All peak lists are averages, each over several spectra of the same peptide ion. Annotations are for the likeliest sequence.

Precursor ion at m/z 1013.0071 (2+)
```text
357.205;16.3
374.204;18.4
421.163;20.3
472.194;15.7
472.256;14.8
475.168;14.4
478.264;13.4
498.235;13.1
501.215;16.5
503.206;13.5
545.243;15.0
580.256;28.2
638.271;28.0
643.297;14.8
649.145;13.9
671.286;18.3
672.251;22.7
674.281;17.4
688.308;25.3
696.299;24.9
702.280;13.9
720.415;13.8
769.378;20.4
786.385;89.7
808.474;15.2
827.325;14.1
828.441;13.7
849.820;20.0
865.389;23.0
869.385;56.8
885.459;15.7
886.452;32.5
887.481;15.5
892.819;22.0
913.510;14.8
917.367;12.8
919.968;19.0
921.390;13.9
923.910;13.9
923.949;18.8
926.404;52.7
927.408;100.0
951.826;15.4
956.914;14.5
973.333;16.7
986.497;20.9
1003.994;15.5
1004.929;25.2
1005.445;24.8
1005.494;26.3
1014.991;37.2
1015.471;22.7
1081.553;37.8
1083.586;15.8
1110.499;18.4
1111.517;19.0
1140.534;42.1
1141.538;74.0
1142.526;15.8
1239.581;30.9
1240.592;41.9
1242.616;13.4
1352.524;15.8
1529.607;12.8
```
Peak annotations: 374.20 = y3+ +AQR, 869.39 = y7+, 926.40 = y8+ +G, 1140.53 = y10+ +TL, 1239.58 = y11+ +V, 919.97 = y17++, 503.21 = b5+, 786.39 = b8+ +LAV, 885.46 = b9+ +V, 986.50 = b10+ +T, 769.38 = b8-NH3+, 1081.55 = b11-H2O+, 1003.99 = precursor-H2O++, 1240.59 = y11+ isotope
Peptide candidates:
1) GETQSLAVVTLGGYQM[Oxidation]AQR - fairly high
Formula: C85H141N25O30S
Stretches of unproven order: G1-E2, T3-S5, L6-V8, G13-M16, A17-R19

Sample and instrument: Sample species: Zea mays. The peptide ions were fragmented by CID.